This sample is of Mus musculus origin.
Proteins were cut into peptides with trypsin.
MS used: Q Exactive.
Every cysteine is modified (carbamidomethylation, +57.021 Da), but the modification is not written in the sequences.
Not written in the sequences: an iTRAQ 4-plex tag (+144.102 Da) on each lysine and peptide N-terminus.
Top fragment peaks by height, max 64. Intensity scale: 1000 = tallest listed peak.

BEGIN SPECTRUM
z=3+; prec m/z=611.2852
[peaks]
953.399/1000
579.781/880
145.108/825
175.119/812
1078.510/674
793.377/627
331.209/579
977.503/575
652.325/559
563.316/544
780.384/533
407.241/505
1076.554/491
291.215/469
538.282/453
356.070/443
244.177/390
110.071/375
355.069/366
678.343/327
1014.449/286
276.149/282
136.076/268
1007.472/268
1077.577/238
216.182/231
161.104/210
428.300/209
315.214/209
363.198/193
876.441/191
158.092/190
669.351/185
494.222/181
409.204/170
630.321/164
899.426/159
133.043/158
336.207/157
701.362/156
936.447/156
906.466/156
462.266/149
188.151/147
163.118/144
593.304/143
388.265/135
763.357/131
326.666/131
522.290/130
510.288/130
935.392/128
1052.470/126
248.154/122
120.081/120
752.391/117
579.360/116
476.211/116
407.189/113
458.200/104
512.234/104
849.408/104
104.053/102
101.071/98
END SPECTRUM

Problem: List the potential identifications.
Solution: VYMNQVCDDTVTSR
Confidence: confident, 99%

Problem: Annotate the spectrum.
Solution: 175.119 = y(1) +R, 363.198 = y(3) +TS, 462.266 = y(4) +V, 563.316 = y(5) +T, 678.343 = y(6) +D, 793.377 = y(7) +D, 953.399 = y(8) +C, 1052.470 = y(9) +V, 244.177 = b(1) +V, 407.241 = b(2) +Y, 538.282 = b(3) +M, 652.325 = b(4) +N, 780.384 = b(5) +Q, 158.092 = y(1)-NH3, 935.392 = y(8)-H2O, 763.357 = b(5)-NH3, 216.182 = a(1), 510.288 = a(3), 752.391 = a(5), 101.071 = imm Q, 104.053 = imm M, 133.043 = imm C(cam), 136.076 = imm Y, 145.108 = whole tag

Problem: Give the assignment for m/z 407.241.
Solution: m/z: 407.241 | Ion: b(2) | Description: the first 2 residues (VY), charge 1+

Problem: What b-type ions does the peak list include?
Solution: b1, b2, b3, b4 and b5.

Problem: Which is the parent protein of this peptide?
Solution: Armadillo repeat-containing X-linked protein 3 (Armcx3, Q8BHS6), residues 202 to 215.

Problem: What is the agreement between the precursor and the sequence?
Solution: The m/z calculates to 611.2860, so the error is -1.3 ppm.